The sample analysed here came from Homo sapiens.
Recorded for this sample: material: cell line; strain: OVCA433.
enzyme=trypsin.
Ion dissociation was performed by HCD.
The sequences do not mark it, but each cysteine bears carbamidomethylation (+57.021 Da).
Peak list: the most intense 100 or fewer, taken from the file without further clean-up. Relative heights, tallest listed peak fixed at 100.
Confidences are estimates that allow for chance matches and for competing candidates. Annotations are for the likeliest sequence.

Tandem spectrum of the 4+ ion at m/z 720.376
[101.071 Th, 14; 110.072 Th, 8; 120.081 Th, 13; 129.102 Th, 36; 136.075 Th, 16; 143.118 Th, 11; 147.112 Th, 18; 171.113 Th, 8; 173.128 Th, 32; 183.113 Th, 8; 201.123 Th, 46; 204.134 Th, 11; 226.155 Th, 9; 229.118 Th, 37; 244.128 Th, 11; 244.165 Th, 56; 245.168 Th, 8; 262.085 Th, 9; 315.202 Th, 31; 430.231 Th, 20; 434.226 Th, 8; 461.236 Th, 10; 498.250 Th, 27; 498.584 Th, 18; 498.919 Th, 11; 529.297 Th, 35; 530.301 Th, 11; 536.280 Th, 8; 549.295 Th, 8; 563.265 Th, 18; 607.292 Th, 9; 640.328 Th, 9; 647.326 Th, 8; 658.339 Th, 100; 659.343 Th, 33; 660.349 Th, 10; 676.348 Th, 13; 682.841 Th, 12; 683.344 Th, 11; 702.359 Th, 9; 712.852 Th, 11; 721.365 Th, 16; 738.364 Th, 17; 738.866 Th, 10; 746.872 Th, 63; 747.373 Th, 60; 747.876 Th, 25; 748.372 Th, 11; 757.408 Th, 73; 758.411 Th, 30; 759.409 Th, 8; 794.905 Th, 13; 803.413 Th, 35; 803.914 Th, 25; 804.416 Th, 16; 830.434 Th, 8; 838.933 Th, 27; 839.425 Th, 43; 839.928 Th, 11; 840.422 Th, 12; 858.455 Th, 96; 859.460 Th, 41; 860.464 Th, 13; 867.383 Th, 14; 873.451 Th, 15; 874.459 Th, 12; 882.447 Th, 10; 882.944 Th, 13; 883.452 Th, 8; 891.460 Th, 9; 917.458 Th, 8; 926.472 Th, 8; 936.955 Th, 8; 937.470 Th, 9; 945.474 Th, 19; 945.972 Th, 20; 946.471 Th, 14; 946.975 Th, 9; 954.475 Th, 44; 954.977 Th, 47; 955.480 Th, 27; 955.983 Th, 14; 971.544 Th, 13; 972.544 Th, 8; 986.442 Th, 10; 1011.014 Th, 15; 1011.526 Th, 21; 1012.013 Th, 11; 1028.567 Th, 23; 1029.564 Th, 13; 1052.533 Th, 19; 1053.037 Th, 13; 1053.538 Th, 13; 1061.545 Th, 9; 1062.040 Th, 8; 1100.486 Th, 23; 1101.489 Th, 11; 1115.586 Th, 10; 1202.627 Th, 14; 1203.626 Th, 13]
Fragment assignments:
m/z 147.112: y1
m/z 244.165: y2
m/z 315.202: y3
m/z 430.231: y4
m/z 529.297: y5
m/z 658.339: y6
m/z 757.408: y7
m/z 858.455: y8
m/z 971.544: y9
m/z 1028.567: y10
m/z 1115.586: y11
m/z 1202.627: y12
m/z 917.458: y26^3
m/z 244.128: b2
m/z 867.383: b7
m/z 498.250: b8^2
m/z 647.326: b11^2
m/z 682.841: b12^2
m/z 746.872: b13^2
m/z 803.413: b14^2
m/z 838.933: b15^2
m/z 882.447: b16^2
m/z 954.475: b18^2
m/z 1011.014: b19^2
m/z 1061.545: b20^2
m/z 129.102: y1-18
m/z 226.155: y2-18
m/z 640.328: y6-18
m/z 1011.526: y10-17
m/z 549.295: y11-18^2
m/z 738.364: b13-17^2
m/z 794.905: b14-17^2
m/z 873.451: b16-18^2
m/z 945.474: b18-18^2
m/z 1052.533: b20-18^2
m/z 143.118: int. GL-28
m/z 171.113: int. GL
m/z 173.128: int. TV-28
m/z 183.113: int. TV-18
m/z 201.123: int. TV
m/z 229.118: int. EV
m/z 101.071: immonium Q
m/z 110.072: immonium H
m/z 245.168: y2 isotope
m/z 530.301: y5 isotope
m/z 659.343: y6 isotope
m/z 660.349: y6 2nd isotope
m/z 683.344: b12^2 isotope
m/z 738.866: b13-17^2 isotope
m/z 747.373: b13^2 isotope
m/z 747.876: b13^2 2nd isotope
m/z 748.372: b13^2 3rd isotope
m/z 758.411: y7 isotope
m/z 759.409: y7 2nd isotope
m/z 803.914: b14^2 isotope
m/z 804.416: b14^2 2nd isotope
m/z 859.460: y8 isotope
m/z 860.464: y8 2nd isotope
m/z 882.944: b16^2 isotope
m/z 883.452: b16^2 2nd isotope
m/z 945.972: b18-18^2 isotope
m/z 946.471: b18-18^2 2nd isotope
m/z 946.975: b18-18^2 3rd isotope
m/z 954.977: b18^2 isotope
m/z 955.480: b18^2 2nd isotope
m/z 955.983: b18^2 3rd isotope
m/z 972.544: y9 isotope
m/z 1029.564: y10 isotope
m/z 1053.037: b20-18^2 isotope
m/z 1053.538: b20-18^2 2nd isotope
m/z 1062.040: b20^2 isotope
m/z 1203.626: y12 isotope
ID: KN(deam)HEEEVKGLQAQIASSGLTVEVDAPK - confident, 99%
Mods: deamidation on N2
Calculated monoisotopic mass: 2877.4720 Da
Explained intensity: 82%
Taxon: Homo sapiens
Precursor neutral mass: 2877.475 Da
Residues the ladder does not order: H3-V7, G9-Q11